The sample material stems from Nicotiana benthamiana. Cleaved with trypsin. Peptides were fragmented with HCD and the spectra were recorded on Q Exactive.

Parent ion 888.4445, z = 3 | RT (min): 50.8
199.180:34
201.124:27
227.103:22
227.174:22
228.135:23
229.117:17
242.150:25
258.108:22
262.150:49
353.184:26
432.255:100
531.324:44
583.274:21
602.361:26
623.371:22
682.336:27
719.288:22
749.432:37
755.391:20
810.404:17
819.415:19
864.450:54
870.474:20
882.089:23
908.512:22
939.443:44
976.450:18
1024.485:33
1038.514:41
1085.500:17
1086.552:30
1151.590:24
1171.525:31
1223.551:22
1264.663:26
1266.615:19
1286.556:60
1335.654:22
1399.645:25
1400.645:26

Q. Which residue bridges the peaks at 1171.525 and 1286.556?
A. Difference 115.031, in line with aspartate (D) (residue mass 115.027).

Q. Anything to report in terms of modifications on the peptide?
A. Yes, modified as follows: oxidation on M15 and carbamidomethylation on C16.

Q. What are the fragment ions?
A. 432.255 y4, 1286.556 y11, 864.450 y8, 262.150 y2, 531.324 y5, 749.432 y7, 199.180 a2, 1024.485 y9, 1171.525 y10, 201.124 int(LS), 602.361 y6, 1264.663 b12, 1400.645 y12 M+1, 1399.645 y12, 228.135 int(VQ), 908.512 b9, 227.174 b2, 258.108 int(QE), 227.103 int(PE), 623.371 b6, 583.274 int(PEGIGE), 1266.615 y23-H2O^2+, 229.117 int(EV)

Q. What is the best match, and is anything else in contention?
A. ILPEGIGEVQEVIDM[Oxidation]C[Carbamidomethyl]DFAVGLSR
Assignment confidence: 99%

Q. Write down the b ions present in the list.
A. b2, b6, b9 and b12.

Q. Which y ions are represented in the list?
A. y2, y4, y5, y6, y7, y8, y9, y10, y11 and y12.